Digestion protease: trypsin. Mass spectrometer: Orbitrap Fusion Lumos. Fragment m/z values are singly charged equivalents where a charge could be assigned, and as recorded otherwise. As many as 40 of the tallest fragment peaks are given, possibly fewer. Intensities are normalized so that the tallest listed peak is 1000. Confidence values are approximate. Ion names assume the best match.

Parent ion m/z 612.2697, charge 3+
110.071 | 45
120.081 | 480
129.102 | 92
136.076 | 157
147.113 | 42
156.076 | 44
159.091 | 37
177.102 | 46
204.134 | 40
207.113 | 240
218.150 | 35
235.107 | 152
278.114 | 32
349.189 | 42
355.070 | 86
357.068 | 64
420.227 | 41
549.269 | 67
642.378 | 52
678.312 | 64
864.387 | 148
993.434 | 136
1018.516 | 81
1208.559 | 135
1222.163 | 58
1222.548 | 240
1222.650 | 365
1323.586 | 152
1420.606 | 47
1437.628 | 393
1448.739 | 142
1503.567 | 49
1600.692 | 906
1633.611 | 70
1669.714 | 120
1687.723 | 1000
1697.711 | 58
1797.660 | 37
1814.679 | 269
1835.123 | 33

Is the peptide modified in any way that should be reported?
Nope.

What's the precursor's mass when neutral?
A neutral mass of 1833.787 Da follows from (m/z − 1.00728) × 3.

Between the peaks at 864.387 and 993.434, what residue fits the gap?
The interval measures 129.047 and matches glutamate (E), residue mass 129.043.

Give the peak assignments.
120.081: imm(F), 129.102: y1-H2O+, 136.076: imm(Y), 147.113: y1+, 159.091: imm(W), 207.113: a2+, 218.150: y2+, 235.107: b2+, 278.114: int. YN, 349.189: y3+, 420.227: y4+, 549.269: y5+, 678.312: y6+, 864.387: y7+, 993.434: y8+, 1208.559: y10+, 1323.586: y11+, 1420.606: y12-NH3+, 1437.628: y12+, 1600.692: y13+, 1669.714: y14-H2O+, 1687.723: y14+

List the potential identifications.
FSYNDSKEWEEAMAK (prob. 99%)

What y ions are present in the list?
y1, y2, y3, y4, y5, y6, y7, y8, y10, y11, y12, y13 and y14.

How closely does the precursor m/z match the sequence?
Calculation gives m/z 612.2699, hence an error of -0.4 ppm.

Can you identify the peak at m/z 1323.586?
The annotation at m/z 1323.586 is y11+, which stands for the last 11 residues (DSKEWEEAMAK), charge 1+.

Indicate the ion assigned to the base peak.
m/z 1687.723 is due to y14+, that is, the last 14 residues (SYNDSKEWEEAMAK), charge 1+.